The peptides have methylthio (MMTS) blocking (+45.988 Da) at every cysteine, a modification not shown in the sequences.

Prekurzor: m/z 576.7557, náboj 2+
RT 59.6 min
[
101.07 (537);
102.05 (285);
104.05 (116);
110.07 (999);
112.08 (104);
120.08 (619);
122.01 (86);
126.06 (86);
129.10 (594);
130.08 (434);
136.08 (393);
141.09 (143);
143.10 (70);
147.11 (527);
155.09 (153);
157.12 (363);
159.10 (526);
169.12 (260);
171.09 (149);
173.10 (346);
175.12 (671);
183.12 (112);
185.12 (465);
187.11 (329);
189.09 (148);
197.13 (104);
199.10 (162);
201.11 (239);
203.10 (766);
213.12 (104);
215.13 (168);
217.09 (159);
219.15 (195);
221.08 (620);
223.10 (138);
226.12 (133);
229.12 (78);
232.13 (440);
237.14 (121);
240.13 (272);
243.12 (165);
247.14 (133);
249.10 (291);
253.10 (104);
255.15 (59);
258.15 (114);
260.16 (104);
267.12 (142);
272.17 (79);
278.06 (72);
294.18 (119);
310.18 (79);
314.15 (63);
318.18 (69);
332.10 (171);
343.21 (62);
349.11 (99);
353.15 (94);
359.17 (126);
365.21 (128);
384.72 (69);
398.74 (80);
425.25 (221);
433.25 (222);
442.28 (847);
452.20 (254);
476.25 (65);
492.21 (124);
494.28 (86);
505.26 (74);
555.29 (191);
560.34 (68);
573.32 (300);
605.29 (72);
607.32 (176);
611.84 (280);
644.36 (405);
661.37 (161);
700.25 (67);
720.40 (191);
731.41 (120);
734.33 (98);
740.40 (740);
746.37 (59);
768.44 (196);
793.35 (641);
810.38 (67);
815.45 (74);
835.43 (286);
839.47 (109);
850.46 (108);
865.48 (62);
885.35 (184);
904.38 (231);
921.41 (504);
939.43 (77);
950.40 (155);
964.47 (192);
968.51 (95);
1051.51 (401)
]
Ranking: {"TTSEELACPR": "good, 90%"}
Mods: only the fixed ones; Molecular formula: C45H77N13O18S2; Monoisotopic mass: 1151.4951 Da; Error: +1.5 ppm; Explained intensity: 10%; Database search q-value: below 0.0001; Species: Gallus gallus; Precursor neutral mass: 1151.497 Da; Order taken from the database: S3-E4, A7-C8
What each peak is: y1 175.12 | y2 272.17 | y4 492.21 | y5 605.29 | y6 734.33 | y8 950.40 | b2 203.10 | y2-17 255.15 | imm(E) 102.05

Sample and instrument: Sampled organism(s): Gallus gallus. Experimental condition: strain: specific-pathogen-free White Leghorn; material: spleen; time: 4 days post-infection. Protease used: trypsin. The instrument used was Q Exactive.